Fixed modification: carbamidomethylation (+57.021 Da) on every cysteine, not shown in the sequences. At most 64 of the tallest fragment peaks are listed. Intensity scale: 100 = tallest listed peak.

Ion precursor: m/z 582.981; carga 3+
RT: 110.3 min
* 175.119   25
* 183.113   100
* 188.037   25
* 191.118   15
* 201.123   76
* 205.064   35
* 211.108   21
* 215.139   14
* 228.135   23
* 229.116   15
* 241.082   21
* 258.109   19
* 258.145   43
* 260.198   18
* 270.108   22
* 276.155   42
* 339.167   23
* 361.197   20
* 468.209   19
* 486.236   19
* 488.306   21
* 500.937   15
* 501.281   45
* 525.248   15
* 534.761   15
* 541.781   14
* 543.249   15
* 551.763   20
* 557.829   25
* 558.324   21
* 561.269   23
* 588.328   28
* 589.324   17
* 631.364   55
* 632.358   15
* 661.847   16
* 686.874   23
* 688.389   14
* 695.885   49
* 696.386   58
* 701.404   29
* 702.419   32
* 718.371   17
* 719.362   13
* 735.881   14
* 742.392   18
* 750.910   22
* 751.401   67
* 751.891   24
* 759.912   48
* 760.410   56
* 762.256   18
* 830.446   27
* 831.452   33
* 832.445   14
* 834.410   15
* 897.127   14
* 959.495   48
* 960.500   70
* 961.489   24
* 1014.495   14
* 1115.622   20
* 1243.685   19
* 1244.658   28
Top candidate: EVQEFLLREDIVEK
ID confidence: 99%
Modified residues: none; Share of listed intensity explained: 41%; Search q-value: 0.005; Source protein: Reverse gyrase 1 (rgy1, O67037); Location: 471-484; Protein's organism: Aquifex aeolicus; Measured neutral mass: 1745.921 Da; Order not shown by the fragments: E1-V2, L7-D10, I11-V12, E13-K14
Peak labels:
201.12 → a2
211.11 → b2-H2O
229.12 → b2
258.15 → y2-H2O
276.16 → y2
339.17 → b3-H2O
468.21 → b4-H2O
488.31 → y4
501.28 → y8^2
557.83 → y9^2
631.36 → y10^2
686.87 → y11-H2O^2
695.89 → y11^2
696.39 → y11^2 M+1
750.91 → y12-H2O^2
751.40 → y12-NH3^2
759.91 → y12^2
760.41 → y12^2 M+1
1243.69 → y10-H2O

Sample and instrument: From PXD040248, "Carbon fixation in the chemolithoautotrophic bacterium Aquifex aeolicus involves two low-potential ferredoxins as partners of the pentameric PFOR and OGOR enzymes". This one is from Aquifex aeolicus. Sample conditions: strain: VF5; material: cells; medium: SME mineral medium with H2/CO2 and thiosulfate; time: late exponential phase; extract: soluble fraction. Digestion protease: trypsin. MS/MS on Q Exactive, fragmentation by HCD.